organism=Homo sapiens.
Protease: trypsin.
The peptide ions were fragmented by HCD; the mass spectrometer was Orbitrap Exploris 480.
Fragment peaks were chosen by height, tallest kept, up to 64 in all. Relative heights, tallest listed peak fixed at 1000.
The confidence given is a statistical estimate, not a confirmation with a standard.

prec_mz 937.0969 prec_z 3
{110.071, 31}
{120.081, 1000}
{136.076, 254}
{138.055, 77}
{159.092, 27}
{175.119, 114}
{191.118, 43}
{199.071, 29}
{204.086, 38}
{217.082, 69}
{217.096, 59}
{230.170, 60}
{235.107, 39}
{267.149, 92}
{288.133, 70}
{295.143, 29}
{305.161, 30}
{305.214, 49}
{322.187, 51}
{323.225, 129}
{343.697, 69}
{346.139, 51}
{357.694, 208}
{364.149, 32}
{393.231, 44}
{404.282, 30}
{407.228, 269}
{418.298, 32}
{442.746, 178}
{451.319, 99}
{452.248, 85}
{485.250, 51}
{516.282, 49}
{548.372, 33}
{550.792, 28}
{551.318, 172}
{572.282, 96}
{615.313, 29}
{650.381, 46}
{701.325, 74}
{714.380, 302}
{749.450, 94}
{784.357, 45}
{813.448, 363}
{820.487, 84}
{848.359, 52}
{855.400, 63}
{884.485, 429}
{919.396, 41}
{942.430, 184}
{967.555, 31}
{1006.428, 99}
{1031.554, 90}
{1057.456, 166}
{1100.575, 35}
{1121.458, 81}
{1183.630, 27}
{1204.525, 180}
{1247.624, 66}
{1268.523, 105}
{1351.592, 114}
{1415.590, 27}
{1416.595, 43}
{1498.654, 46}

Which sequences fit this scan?
[TMTpro]-M[Oxidation]VYVAFSEFFFDSAM[Oxidation]ESYFR, probability 0.99

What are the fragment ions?
120.08 → F immonium
136.08 → Y immonium
175.12 → y1
199.07 → int(SE-H2O)
217.08 → int(SE)
217.10 → int(FS-H2O)
235.11 → int(FS)
267.15 → int(FF-CO)
295.14 → int(FF)
305.16 → y2-NH3
305.21 → tag ion
322.19 → y2
346.14 → int(FSE-H2O)
364.15 → int(FSE)
452.25 → b1
485.25 → y3
551.32 → b2
572.28 → y4
650.38 → b3-CH4SO
701.33 → y5
714.38 → b3
749.45 → b4-CH4SO
784.36 → y6-CH4SO
813.45 → b4
820.49 → b5-CH4SO
848.36 → y6
855.40 → y7-CH4SO
884.49 → b5
919.40 → y7
942.43 → y8-CH4SO
967.56 → b6-CH4SO
1006.43 → y8
1031.55 → b6
1057.46 → y9-CH4SO
1100.58 → b7-H2O
1121.46 → y9
1183.63 → b8-CH4SO
1204.53 → y10-CH4SO
1247.62 → b8
1268.52 → y10
1351.59 → y11-CH4SO
1415.59 → y11
1416.60 → y11 M+1
1498.65 → y12-CH4SO

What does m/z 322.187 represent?
For m/z 322.187, the assignment is y2: the last 2 residues (FR), charge 1+.

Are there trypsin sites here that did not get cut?
Missed sites: 0.

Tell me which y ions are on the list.
y1, y2, y3, y4, y5, y6, y7, y8, y9, y10 and y11.

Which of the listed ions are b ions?
b1, b2, b3, b4, b5, b6 and b8.